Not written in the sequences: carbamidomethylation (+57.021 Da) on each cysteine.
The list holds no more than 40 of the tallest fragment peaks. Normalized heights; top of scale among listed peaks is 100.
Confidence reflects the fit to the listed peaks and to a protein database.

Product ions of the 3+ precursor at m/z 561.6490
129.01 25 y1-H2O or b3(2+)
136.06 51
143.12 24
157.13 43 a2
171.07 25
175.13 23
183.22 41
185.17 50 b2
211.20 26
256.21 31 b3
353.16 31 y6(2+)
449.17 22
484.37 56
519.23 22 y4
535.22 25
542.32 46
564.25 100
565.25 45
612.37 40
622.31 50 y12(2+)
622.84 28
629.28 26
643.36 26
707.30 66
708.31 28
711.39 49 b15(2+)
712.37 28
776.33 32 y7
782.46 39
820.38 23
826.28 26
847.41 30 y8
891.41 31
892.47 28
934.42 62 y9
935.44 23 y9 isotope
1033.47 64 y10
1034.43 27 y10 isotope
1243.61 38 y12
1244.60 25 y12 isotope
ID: IAALAPIVSAAADKEDK (prob. 99%)
Modifications: none | Precursor error: +0.1 ppm | Bond coverage: 10 of 16 | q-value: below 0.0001 | From protein: ATPase, BadF/BadG/BcrA/BcrD type (Tery_2501, Q111W6) | Residues: 217-233 | Precursor neutral mass: 1681.925 Da | Residues whose order the peaks leave open: I1-A2, L4-A5, P6-I7, A12-D13, K14-E15, D16-K17

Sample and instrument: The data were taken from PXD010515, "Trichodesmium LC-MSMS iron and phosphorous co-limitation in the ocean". The sample material stems from Trichodesmium erythraeum IMS101. Recorded for this sample: strain: IMS101. Enzyme: trypsin. Recorded on Orbitrap Fusion. Fragment masses are of low resolution, good to about 0.5 m/z.